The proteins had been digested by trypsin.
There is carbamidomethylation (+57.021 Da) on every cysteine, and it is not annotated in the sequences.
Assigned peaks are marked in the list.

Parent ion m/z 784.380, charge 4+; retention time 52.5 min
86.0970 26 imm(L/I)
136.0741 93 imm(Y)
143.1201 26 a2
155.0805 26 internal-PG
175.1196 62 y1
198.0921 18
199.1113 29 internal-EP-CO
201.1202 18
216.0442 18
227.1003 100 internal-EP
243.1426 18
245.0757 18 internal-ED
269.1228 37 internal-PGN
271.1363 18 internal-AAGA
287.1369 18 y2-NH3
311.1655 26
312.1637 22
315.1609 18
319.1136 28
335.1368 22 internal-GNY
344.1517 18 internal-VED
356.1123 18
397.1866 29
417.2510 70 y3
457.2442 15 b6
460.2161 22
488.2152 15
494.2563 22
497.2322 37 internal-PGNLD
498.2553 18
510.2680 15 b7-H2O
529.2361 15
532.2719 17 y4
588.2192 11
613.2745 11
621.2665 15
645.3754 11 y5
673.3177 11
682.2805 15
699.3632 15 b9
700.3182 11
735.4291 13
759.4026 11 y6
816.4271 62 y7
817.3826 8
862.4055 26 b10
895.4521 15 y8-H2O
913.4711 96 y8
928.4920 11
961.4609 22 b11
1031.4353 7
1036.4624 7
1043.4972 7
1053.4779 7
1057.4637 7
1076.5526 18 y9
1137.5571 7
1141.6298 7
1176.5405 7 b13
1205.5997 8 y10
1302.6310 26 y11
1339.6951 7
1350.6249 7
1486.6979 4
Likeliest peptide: VAAGASAGNYVNTIAVEDEPEYPGNLDLER - 99%
Modified residues: none; Molecular formula: C135H208N36O50; Theoretical neutral mass: 3133.4840 Da; Explained intensity: 67%; Backbone bonds with an ion: 15 of 29; Stretches of unproven order: V1-S6, A7-N9, N12-T13, I14-E19, L28-E29